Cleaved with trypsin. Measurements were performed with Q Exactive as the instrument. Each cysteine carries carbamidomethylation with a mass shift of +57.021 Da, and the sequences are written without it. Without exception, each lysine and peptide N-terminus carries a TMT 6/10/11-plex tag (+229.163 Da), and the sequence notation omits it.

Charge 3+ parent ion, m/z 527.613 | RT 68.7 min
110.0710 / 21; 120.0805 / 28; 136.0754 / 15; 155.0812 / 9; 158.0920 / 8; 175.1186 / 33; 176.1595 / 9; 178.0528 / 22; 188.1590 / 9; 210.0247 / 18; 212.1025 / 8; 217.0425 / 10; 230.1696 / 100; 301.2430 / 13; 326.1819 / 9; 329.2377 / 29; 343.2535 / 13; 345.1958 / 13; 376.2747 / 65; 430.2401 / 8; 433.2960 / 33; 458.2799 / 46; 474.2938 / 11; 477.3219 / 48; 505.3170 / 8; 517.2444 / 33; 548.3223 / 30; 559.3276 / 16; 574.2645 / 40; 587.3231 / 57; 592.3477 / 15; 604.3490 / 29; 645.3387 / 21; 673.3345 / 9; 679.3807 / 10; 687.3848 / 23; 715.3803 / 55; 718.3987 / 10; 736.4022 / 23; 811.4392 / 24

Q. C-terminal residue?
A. R (arginine).

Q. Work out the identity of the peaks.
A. 175.1186 y1 +R | 430.2401 y4 +SPA | 811.4392 y9 | 345.1958 b1 +D | 517.2444 b3 +GD | 574.2645 b4 +G | 673.3345 b5 +V | 158.0920 y1-17 | 326.1819 y3-17 | 679.3807 y7-18 | 736.4022 y8-18 | 645.3387 a5 | 212.1025 int PGG | 230.1696 whole tag

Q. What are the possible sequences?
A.
  DGDGVPGGGPLSPAR	confident

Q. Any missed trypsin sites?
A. No site was missed.